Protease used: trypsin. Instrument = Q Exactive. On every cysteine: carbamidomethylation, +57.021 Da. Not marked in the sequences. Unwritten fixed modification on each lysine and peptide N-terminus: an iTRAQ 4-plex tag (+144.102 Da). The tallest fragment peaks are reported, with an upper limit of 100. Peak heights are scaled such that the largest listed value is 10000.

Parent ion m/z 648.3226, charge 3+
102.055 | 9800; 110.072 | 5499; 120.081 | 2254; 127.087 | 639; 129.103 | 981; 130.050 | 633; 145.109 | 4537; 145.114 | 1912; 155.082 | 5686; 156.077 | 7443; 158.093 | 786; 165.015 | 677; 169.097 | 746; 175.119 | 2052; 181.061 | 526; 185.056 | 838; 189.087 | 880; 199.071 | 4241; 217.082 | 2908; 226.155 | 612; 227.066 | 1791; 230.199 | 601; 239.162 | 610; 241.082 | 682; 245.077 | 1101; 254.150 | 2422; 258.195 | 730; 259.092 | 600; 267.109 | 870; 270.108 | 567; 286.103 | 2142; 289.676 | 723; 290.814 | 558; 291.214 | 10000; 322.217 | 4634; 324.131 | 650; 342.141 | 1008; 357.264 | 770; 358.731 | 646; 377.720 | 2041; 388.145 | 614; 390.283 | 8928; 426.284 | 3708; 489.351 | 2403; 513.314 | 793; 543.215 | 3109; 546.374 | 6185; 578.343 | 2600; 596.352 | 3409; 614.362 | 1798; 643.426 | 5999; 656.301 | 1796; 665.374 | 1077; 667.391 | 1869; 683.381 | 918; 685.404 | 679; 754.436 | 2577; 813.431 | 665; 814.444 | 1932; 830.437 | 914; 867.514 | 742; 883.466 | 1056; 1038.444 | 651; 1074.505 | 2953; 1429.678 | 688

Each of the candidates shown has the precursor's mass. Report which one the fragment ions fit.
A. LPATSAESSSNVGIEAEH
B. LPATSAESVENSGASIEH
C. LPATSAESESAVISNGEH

C, sequence LPATSAESESAVISNGEH.

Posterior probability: 99%
Peak assignments: 156.077 -> y1+, 342.141 -> y3+, 543.215 -> y5+, 656.301 -> y6+, 258.195 -> b1+, 426.284 -> b3+, 614.362 -> b5+, 685.404 -> b6+, 814.444 -> b7+, 267.109 -> y2-H2O+, 324.131 -> y3-H2O+, 596.352 -> b5-H2O+, 667.391 -> b6-H2O+, 883.466 -> b8-H2O+, 230.199 -> a1+, 388.145 -> internal SNGE, 102.055 -> imm E, 110.072 -> imm H, 145.109 -> intact tag